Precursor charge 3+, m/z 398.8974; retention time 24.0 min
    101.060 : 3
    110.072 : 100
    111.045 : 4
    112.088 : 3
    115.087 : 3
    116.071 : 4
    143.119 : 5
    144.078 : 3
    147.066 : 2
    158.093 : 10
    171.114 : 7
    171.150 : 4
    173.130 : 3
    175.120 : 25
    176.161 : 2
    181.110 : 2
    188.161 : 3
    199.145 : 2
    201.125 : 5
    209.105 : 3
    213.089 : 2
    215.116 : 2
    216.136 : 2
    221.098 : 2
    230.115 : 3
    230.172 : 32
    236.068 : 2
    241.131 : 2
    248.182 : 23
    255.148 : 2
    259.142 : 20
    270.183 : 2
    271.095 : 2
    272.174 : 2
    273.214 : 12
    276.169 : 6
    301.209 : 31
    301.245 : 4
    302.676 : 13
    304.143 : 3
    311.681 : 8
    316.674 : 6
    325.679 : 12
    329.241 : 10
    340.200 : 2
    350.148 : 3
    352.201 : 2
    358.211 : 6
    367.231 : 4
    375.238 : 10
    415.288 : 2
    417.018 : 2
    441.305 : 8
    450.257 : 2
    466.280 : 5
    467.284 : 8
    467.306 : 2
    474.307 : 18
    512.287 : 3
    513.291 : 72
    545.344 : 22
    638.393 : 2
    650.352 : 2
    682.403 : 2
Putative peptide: [+229.1629]-APN[+0.9840]HAVVTR, very high, 98%
Modifications: a TMT 6/10/11-plex tag on the N-terminus and deamidation on N3
Calculated monoisotopic mass: 1193.6720 Da
Precursor error: -1.3 ppm
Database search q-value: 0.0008
Peak labels: imm(H) = 110.072, imm(R-NH3) = 112.088, internal AV-CO = 143.119, y1-NH3 = 158.093, internal AV = 171.114, internal VV-CO = 171.150, internal VT-CO = 173.130, y1 = 175.120, internal HA-CO = 181.110, internal VV = 199.145, internal VT = 201.125, internal HA = 209.105, internal PN[+0.9840] = 213.089, whole tag = 230.172, y2-NH3 = 259.142, internal AVV = 270.183, a1 = 273.214, y2 = 276.169, b1 = 301.209, b4-H2O 2+ = 316.674, b4 2+ = 325.679, internal PN[+0.9840]H = 350.148, y3-NH3 = 358.211, y3 = 375.238, y4 = 474.307, b3 = 513.291, y5 = 545.344, b4 = 650.352, y6 = 682.403

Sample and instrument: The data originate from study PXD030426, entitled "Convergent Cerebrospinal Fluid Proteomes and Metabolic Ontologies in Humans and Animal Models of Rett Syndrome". Organisms in this study: Homo sapiens and Rattus norvegicus. Proteins were subjected to digestion with trypsin. Precursors were fragmented using HCD; instrument: Orbitrap Fusion Lumos.